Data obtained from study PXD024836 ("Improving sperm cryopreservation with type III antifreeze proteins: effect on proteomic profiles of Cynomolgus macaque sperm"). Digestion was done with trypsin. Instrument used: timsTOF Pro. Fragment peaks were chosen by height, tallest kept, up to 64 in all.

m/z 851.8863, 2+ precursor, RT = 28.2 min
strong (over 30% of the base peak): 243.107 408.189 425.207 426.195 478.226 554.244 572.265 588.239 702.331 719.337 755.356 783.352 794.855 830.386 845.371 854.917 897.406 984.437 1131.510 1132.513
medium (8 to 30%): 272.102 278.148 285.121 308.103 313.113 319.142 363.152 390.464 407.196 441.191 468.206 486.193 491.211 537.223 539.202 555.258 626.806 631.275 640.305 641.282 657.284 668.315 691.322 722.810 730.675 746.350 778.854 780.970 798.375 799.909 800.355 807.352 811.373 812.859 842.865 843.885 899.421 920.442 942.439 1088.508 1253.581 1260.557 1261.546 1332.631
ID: NQSLEFSTM[+15.9949]K[+43.0058]AEMK
Confidence: good, 90%
Close rivals: -
Molecular formula: C70H115N19O26S2
Share of listed intensity explained: 37%
Bonds covered: 10 of 13
Measured neutral mass: 1701.758 Da
Assignments: 278.148 y2+, 407.196 y3+, 478.226 y4+, 897.406 y7+, 984.437 y8+, 1131.510 y9+, 1260.557 y10+, 794.855 y13++, 243.107 b2+, 572.265 b5+, 719.337 b6+, 778.854 b13++, 920.442 y8-CH4SO+, 313.113 b3-NH3+, 425.207 b4-H2O+, 426.195 b4-NH3+, 554.244 b5-H2O+